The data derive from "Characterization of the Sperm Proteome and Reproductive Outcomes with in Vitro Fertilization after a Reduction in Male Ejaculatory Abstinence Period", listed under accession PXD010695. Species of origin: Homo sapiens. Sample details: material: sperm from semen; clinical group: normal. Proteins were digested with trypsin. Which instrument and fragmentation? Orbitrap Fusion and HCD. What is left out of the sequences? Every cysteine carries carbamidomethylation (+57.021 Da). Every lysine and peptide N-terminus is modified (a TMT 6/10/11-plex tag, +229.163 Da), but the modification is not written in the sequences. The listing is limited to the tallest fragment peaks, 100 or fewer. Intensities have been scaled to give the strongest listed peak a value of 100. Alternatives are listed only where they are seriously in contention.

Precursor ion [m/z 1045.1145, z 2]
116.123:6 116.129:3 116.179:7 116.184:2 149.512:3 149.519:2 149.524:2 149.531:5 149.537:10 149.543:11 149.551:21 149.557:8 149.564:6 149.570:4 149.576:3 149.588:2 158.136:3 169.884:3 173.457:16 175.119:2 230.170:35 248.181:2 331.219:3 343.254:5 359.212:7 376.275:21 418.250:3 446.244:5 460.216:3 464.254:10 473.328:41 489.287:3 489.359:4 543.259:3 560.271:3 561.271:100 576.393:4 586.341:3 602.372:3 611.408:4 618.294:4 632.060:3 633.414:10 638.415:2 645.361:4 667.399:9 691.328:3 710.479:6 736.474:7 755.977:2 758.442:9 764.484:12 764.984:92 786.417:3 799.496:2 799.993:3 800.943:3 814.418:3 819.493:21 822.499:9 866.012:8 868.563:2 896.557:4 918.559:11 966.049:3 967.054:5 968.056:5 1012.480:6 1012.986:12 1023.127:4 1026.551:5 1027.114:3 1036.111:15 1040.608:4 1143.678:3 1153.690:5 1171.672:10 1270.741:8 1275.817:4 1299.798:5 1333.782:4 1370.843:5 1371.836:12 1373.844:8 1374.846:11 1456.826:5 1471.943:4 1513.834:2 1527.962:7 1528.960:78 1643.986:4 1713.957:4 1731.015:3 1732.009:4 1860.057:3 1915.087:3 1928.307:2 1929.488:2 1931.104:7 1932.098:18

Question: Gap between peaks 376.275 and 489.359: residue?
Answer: The gap is 113.084, which matches leucine or isoleucine (L/I), residue mass 113.084.

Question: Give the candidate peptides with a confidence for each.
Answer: ESN[Deamidated]GPVKVWGSIK (secure)

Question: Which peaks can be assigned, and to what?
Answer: y1+ (376.28); y2+ (489.36); y3+ (576.39); y4+ (633.41); y5+ (819.49); y6+ (918.56); y7+ (1275.82); y7++ (638.42); y9+ (1471.94); y9++ (736.47); y10+ (1528.96); y10++ (764.98); y11+ (1643.99); y11++ (822.50); y12+ (1731.02); y12++ (866.01); b1+ (359.21); b2+ (446.24); b3+ (561.27); b4+ (618.29); b6+ (814.42); b7+ (1171.67); b7++ (586.34); b8+ (1270.74); b9+ (1456.83); b10+ (1513.83); b11++ (800.94); b12+ (1713.96); y10-H2O++ (755.98); b3-H2O+ (543.26); a1+ (331.22); a2+ (418.25); a6+ (786.42); a7+ (1143.68); p-H2O++ (1036.11); GPVK internal (611.41); PVKVWG internal (896.56); intact tag (230.17); y12+ isotope (1732.01)